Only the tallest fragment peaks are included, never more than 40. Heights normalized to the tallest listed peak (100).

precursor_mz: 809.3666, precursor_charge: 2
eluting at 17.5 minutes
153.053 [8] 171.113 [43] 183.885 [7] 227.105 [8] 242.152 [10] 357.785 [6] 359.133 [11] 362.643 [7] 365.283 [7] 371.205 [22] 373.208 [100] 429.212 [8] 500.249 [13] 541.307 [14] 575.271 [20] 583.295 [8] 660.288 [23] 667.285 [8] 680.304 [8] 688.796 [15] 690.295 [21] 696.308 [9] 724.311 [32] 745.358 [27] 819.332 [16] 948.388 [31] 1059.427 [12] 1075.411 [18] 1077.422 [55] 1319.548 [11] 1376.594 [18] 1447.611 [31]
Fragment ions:
373.21	y_3 +PEK
575.27	y_5 +SD
690.30	y_6 +D
819.33	y_7 +E
948.39	y_8 +E
1077.42	y_9 +E
1319.55	y_10 +K(+114.04)
660.29	y_10++
1376.59	y_11 +G
688.80	y_11++
1447.61	y_12 +A
724.31	y_12++
171.11	b_2 +AV
242.15	b_3 +A
541.31	b_5 +GK(+114.04)
1059.43	y_9-H2O
227.11	internal PE
371.21	internal AGK(+114.04)
429.21	internal GK(+114.04)E
500.25	internal AGK(+114.04)E
Assignment: AVAGK(+114.04)EEEDSDPEK
Posterior probability: 0.99
Mods: a diglycine remnant of ubiquitin on K5; Intensity explained: 80%; Bond coverage: 9 of 13; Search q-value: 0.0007; Protein match: Phospholipid-transporting ATPase ABCA3 (ABCA3, Q99758); Order not fixed by the main ion series: A1-V2, S10-D11, P12-K14

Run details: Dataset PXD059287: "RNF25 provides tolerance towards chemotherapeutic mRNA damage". The sample analysed here came from Homo sapiens. Digested with trypsin. Acquisition details: instrument Q Exactive Plus, fragmentation HCD.